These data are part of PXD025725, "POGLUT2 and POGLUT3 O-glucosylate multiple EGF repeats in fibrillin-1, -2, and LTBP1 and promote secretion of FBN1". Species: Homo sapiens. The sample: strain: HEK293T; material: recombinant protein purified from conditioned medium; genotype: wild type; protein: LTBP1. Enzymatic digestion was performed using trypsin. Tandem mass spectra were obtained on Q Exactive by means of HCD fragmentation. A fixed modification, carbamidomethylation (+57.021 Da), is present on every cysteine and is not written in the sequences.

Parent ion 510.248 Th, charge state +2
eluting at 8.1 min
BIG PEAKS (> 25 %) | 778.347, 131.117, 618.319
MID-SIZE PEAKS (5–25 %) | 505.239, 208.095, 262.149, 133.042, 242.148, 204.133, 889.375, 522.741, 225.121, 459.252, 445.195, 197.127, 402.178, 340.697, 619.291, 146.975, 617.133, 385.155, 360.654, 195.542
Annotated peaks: 133.042 (Imm-C(cam)), 225.121 (b2-NH3), 242.148 (b2), 262.149 (y2), 385.155 (b3-NH3), 402.178 (b3), 445.195 (y7-NH3++), 505.239 (y4), 618.319 (y5), 778.347 (y6), 889.375 (y7-NH3)
Best match: LQCLNESR (secure, 99%)
Molecular formula: C40H70N14O15S; Calculated monoisotopic mass: 1018.4866 Da; Bonds covered: 4 of 7; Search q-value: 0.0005; Source protein: PITH domain-containing protein 1 (PITHD1, Q9GZP4); Protein positions: 40-47; Species: Homo sapiens; Observed mass: 1018.481 Da; Residues whose order the peaks leave open: L1-Q2, N5-E6, S7-R8